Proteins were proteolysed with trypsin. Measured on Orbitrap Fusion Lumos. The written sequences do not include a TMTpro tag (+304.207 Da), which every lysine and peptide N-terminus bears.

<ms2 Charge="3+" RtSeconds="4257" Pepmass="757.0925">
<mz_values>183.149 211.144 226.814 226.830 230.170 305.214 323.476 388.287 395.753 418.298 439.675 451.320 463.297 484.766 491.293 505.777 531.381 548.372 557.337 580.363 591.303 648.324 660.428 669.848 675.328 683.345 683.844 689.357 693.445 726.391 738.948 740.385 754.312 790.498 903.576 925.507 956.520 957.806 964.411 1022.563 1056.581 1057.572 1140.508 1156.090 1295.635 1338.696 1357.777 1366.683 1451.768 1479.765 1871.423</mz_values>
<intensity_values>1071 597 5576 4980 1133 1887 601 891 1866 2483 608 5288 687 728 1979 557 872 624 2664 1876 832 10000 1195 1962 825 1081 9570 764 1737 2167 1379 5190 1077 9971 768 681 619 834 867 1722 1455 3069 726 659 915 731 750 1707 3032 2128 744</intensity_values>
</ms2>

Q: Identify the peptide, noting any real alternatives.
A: DRQQYWNALPLEK (0.99)

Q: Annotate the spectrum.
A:
b7²⁺ 648.324
y4 790.498
b8²⁺ 683.844
y1 451.320
b9²⁺ 740.385
a9 1451.768
b9 1479.765
whole tag 305.214
y2 580.363
y4²⁺ 395.753
y3 693.445
b8 1366.683
int. LP-CO 183.149
b7 1295.635
b6²⁺ 591.303
b8-NH3²⁺ 675.328
y5 903.576
y12²⁺ 925.507
int. LP 211.144

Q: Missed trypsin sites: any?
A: Cleavage was missed after R2, for a total of 1.

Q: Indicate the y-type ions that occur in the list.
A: y1, y2, y3, y4, y5 and y12.

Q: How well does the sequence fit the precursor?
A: The calculated m/z equals 757.0910; accordingly, the error equals +2.0 ppm.

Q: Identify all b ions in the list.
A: b6, b7, b8 and b9.